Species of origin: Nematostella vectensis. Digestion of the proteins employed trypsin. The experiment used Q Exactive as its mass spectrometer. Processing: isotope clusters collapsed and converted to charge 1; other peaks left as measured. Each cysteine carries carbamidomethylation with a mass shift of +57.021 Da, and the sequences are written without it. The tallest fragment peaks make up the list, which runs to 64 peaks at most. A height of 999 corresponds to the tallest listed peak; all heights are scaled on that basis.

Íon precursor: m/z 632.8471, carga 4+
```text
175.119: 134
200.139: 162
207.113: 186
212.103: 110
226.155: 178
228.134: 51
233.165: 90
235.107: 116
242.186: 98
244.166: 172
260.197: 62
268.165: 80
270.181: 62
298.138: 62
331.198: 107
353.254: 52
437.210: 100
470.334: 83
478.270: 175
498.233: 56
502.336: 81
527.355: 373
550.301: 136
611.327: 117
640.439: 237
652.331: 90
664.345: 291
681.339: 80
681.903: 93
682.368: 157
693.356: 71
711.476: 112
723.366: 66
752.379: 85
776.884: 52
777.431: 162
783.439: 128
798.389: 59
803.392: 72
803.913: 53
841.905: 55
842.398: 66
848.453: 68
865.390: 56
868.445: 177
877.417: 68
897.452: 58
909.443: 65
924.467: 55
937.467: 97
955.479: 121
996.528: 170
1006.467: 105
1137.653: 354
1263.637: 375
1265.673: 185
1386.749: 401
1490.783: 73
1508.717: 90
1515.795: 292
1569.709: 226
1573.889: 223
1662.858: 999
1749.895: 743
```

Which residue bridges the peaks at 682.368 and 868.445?
The spacing of 186.077 matches tryptophan (W), whose residue mass is 186.079.

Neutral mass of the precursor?
The neutral mass is 2527.359 Da, from (m/z − 1.00728) × 4.

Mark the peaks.
y2 +LK 260.20 | y4 +PL 470.33 | y5 +G 527.36 | y6 +I 640.44 | y7 +A 711.48 | y11 1137.65 | y13²⁺ +PK 681.90 | y15 +PN 1573.89 | b5 611.33 | b6 +A 682.37 | b7 +W 868.45 | b8 +S 955.48 | b11 +PNP 1263.64 | y2-H2O 242.19 | b8-H2O 937.47 | IGP internal 268.17 | PAE internal 298.14 | PKPAEE internal 652.33

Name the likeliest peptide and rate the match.
FVNHLAWSPNPKPAEEAIGPLLK (0.99)

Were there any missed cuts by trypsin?
Missed sites: 0.

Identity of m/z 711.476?
m/z 711.476 corresponds to y7, i.e. the last 7 residues (AIGPLLK), charge 1+.

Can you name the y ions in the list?
y2, y4, y5, y6, y7, y11, y13 and y15.